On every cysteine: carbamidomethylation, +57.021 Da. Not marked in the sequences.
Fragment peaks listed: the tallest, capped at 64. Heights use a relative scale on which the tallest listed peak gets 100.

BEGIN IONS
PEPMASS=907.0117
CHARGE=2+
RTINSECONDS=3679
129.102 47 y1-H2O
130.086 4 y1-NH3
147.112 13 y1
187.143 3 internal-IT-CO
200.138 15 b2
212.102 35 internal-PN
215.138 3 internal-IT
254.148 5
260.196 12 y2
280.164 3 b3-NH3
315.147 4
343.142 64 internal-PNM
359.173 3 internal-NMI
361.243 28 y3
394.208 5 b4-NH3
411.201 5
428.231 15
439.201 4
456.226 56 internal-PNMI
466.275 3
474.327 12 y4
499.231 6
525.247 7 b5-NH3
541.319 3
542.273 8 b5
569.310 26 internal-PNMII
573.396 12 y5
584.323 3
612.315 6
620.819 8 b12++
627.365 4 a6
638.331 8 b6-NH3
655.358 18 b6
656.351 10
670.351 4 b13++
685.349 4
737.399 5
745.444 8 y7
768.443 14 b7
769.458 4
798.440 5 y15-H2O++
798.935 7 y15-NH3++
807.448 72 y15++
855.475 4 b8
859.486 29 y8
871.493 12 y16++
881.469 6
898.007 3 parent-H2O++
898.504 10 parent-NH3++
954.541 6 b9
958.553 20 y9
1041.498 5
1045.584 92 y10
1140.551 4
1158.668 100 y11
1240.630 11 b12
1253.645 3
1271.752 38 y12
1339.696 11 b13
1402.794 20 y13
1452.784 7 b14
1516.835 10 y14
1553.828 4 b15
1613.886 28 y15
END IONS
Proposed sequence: AKPNMIISVNGDVITIK
Certainty: 99%
Not ruled out: none found
Mods: none | Elemental formula: C80H141N21O24S | Mass error: -5.0 ppm | Matched intensity: 91% | Order not shown by the fragments: G11-D12

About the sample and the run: The sample was obtained from Homo sapiens. The spectra were recorded with HCD fragmentation.